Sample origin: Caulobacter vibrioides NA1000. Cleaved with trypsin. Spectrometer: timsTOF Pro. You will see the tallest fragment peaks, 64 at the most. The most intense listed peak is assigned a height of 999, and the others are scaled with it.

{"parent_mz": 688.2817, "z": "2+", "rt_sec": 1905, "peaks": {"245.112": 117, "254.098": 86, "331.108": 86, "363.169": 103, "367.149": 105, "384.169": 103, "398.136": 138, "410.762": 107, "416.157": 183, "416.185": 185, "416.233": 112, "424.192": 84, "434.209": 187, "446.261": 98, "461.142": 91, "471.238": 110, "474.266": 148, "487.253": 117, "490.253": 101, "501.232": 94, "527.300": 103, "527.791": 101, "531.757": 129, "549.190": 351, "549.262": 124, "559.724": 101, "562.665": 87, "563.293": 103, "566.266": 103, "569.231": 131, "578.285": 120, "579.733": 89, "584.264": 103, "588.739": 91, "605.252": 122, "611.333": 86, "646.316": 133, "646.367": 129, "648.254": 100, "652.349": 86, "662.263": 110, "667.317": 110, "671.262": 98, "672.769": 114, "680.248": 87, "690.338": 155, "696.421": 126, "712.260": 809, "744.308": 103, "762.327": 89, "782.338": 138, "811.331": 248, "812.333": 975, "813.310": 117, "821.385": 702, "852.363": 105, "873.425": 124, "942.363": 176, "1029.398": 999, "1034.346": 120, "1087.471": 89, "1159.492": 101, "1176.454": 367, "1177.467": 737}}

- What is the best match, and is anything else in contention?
  AQFSMVYDHYD (high, 99%)

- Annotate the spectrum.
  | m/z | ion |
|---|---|
| 549.190 | y4 |
| 712.260 | y5 |
| 811.331 | y6 |
| 942.363 | y7 |
| 1029.398 | y8 |
| 1176.454 | y9 |
| 588.739 | y9²⁺ |
| 434.209 | b4 |
| 416.157 | y3-H2O |
| 579.733 | y9-H2O²⁺ |
| 416.185 | b4-H2O |
| 363.169 | internal QFS |

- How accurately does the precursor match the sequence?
  Error -4.5 ppm vs. calculated m/z 688.2848.

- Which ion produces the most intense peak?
  m/z 1029.398 is due to y8, that is, the last 8 residues (SMVYDHYD), charge 1+.

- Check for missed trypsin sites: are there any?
  No, none.